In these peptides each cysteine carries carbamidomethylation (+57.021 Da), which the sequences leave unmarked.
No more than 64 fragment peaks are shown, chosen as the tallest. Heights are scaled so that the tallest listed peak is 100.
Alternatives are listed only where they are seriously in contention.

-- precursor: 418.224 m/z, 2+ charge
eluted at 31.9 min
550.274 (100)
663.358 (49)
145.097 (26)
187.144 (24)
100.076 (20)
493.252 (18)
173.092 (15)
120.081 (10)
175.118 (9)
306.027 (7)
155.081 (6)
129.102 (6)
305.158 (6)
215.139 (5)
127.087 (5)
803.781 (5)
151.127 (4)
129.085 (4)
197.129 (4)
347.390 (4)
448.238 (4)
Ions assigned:
ion	m/z
y1+ +R	175.118
y4+ +GNF	493.252
y5+ +G	550.274
y6+ +L	663.358
b2+ +AT	173.092
y2-NH3+	305.158
b2-H2O+	155.081
a2+	145.097
internal-TL-CO	187.144
internal-TL-H2O	197.129
internal-TL	215.139
immonium F	120.081
Top candidate: ATLGGNFR, secure, 99%
Mods: none | Calculated monoisotopic mass: 834.4348 Da | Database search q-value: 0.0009 | From protein: Low-density lipoprotein receptor-related protein 2 (LRP2, P98164) | Location: 2535-2542 | Stretches of unproven order: A1-T2, G5-F7

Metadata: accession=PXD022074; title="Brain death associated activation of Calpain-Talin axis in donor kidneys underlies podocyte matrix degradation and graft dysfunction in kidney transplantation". Sample species: Homo sapiens. The sample: run type: fraction series; material: kidney cortex biopsy, pooled; fraction: gel slice 01. Digested with trypsin. Measured on Q Exactive HF.